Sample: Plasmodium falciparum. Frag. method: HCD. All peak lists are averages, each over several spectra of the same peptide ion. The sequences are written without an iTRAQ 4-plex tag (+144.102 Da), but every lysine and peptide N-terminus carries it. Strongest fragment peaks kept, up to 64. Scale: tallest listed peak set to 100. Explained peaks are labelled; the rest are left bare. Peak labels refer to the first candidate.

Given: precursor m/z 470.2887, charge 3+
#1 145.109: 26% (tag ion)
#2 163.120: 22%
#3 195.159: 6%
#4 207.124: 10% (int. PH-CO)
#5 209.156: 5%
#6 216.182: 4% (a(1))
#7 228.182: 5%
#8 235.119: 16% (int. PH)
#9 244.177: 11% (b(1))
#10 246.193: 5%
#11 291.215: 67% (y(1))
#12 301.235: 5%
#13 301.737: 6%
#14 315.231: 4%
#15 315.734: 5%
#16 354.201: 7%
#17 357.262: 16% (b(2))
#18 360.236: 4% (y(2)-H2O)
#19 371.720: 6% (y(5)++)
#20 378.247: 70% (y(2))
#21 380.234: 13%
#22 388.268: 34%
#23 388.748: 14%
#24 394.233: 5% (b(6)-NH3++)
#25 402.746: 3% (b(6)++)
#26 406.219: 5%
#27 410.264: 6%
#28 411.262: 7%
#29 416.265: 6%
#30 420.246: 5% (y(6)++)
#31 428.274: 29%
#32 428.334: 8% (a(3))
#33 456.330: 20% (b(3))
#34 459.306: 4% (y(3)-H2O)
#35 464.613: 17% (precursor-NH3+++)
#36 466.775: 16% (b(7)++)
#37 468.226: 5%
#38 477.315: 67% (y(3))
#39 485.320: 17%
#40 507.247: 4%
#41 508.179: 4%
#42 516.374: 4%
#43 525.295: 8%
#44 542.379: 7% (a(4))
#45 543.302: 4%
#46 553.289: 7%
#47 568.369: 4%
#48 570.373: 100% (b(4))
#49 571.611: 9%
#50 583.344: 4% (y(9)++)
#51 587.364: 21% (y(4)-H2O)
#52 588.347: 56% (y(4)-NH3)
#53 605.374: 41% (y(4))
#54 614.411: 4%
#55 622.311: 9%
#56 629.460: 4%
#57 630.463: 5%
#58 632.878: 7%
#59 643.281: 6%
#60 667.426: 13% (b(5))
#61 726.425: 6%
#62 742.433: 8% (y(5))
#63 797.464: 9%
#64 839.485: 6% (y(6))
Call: VIVNPHQVSK
Est. probability: 0.99
Formula: C58[13C]6H109N17[15N]2O16
Monoisotopic mass: 1407.8442 Da
Share of listed intensity explained: 68%
Residues the ladder does not order: none